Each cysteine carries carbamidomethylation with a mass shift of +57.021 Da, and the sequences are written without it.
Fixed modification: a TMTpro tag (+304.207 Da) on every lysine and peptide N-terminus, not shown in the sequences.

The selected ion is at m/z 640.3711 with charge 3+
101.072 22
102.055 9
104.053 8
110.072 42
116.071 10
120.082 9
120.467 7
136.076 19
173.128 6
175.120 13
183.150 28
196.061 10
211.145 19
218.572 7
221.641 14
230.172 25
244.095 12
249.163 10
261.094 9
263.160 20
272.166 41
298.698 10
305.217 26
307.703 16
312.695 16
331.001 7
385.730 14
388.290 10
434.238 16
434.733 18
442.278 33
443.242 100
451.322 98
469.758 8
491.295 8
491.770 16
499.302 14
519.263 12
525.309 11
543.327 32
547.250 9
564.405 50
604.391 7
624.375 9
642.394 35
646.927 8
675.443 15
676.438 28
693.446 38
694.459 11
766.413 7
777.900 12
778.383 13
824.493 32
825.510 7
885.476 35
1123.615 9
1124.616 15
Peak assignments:
101.07,imm(Q)
102.06,imm(E)
104.05,imm(M)
110.07,imm(H)
183.15,internal-PL-CO
211.15,internal-PL
221.64,b1++
244.10,internal-QD
261.09,internal-ME
263.16,b2-H2O++
272.17,b2++
305.22,cleaved tag
312.70,b3-H2O++
385.73,b4++
434.24,b5-H2O++
434.73,b5-NH3++
442.28,b1
443.24,b5++
451.32,y1
491.77,b6++
525.31,b2-H2O
543.33,b2
564.41,y2
624.38,b3-H2O
642.39,b3
675.44,y3-H2O
693.45,y3
824.49,y4
885.48,b5
Putative IDs:
#1 HTVQDPLMELK (prob. 99%)
Mods: only the fixed ones
Elemental formula: C73[13C]14H145N17[15N]4O24S
Calculated mass: 1918.0843 Da
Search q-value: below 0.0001
Species: Mus musculus
Observed mass: 1918.091 Da

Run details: The sample derives from Mus musculus. Sample details: material: medial prefrontal cortex. The peptides result from digestion with trypsin. Note that the instrument was Orbitrap Fusion Lumos.